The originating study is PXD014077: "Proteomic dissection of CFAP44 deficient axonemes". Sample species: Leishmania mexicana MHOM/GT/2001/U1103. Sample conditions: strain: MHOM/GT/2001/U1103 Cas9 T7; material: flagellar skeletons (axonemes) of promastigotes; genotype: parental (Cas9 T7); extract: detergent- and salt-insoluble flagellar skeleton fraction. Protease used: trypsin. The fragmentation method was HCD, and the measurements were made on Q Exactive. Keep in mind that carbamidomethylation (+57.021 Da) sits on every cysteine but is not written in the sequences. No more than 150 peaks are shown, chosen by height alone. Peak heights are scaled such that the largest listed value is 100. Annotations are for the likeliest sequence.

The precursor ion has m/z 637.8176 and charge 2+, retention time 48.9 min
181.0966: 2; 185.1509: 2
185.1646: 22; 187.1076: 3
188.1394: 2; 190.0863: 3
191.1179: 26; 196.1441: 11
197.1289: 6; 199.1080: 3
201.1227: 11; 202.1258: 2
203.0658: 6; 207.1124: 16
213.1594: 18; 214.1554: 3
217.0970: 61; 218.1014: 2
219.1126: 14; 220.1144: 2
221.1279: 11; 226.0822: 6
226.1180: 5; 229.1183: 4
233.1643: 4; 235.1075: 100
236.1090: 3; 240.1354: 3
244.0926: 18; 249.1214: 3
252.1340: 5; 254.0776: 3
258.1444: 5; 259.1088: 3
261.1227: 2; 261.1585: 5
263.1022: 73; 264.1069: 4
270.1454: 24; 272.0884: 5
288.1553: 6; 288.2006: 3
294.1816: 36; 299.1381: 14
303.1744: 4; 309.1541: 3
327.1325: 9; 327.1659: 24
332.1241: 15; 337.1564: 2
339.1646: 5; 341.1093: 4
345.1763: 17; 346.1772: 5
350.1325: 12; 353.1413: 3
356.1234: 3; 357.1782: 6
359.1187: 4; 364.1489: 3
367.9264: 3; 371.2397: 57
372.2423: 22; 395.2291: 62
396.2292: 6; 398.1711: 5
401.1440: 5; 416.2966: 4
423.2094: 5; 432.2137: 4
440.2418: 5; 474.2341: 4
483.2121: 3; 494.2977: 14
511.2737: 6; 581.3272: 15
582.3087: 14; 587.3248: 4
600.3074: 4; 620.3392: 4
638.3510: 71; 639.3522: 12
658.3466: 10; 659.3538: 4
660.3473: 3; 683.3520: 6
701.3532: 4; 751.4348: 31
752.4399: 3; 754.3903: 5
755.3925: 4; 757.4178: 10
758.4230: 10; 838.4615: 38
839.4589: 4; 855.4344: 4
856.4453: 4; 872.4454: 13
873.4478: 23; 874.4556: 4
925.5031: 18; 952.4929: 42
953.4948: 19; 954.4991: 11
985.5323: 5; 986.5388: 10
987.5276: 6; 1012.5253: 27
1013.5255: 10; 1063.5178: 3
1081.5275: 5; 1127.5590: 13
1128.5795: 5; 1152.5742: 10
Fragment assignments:
mz,ion
294.1816,y2 +FK
395.2291,y3 +T
494.2977,y4 +V
581.3272,y5 +S
751.4348,y7 +LG
838.4615,y8 +S
925.5031,y9 +S
1012.5253,y10 +S
1127.5590,y11 +D
263.1022,b2 +FD
350.1325,b3 +S
620.3392,y6-18
332.1241,b3-18
235.1075,a2
240.1354,int. SLG-18
258.1444,int. SLG
345.1763,int. SSLG
236.1090,a2+i
264.1069,b2+i
346.1772,int. SSLG+i
396.2292,y3+i
752.4399,y7+i
839.4589,y8+i
1013.5255,y10+i
Putative IDs:
* FDSSSLGSVTFK (99%)
Modified residues: none
Elemental formula: C57H87N13O20
Calculated monoisotopic mass: 1273.6190 Da
Cleavages seen: 9 of 11
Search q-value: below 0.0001
Protein match: DM10 domain-containing protein (LMXM_27_0870, E9AYY9)
Position in protein: 319-330
Precursor neutral mass: 1273.621 Da
Residues whose order the peaks leave open: L6-G7, F11-K12
Probable co-eluting peptide: SSIIDVATDPVR/2 at m/z 636.85, with b3 288.1553, y3 371.2397, y7 757.4178, y8 872.4454, y9 985.5323